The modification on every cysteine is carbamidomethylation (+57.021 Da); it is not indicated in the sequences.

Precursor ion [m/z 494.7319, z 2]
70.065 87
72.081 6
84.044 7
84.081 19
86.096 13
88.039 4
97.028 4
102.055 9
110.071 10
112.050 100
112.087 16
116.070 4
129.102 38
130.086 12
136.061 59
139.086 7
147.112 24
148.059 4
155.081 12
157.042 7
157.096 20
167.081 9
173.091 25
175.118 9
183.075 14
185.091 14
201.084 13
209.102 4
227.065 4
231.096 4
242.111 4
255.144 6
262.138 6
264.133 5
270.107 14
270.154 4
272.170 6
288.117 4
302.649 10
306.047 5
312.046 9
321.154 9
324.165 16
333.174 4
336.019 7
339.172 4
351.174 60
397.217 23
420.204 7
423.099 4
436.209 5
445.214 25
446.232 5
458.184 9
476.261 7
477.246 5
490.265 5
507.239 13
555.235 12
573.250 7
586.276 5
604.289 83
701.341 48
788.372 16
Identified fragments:
* 147.112 = y1+ +K
* 262.138 = y2+ +D
* 333.174 = y3+ +A
* 420.204 = y4+ +S
* 507.239 = y5+ +S
* 604.289 = y6+ +P
* 302.649 = y6++
* 701.341 = y7+ +P
* 351.174 = y7++
* 788.372 = y8+ +S
* 201.084 = b2+ +EA
* 288.117 = b3+ +S
* 129.102 = y1-H2O+
* 130.086 = y1-NH3+
* 586.276 = y6-H2O+
* 183.075 = b2-H2O+
* 270.107 = b3-H2O+
* 102.055 = a1+
* 173.091 = a2+
* 157.096 = internal SP-CO
* 167.081 = internal SP-H2O
* 185.091 = internal SP
* 458.184 = internal PSSAD
* 555.235 = internal PPSSAD
* 70.065 = imm. P
* 84.044 = imm. E-H2O
* 84.081 = imm. K-NH3
* 88.039 = imm. D
Call: EASPPSSADK, probability 99%
Elemental formula: C40H65N11O18
Theoretical neutral mass: 987.4509 Da
Bond coverage: 8 of 9
Protein: Microtubule-associated protein 2 (Map2, P15146)
Residues: 937-946
Precursor neutral mass: 987.449 Da

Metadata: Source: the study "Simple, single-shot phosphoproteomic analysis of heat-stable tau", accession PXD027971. Organisms in this study: Macaca mulatta and Rattus norvegicus. Enzymatic digestion was performed using trypsin. Mass spectrometer: Q Exactive.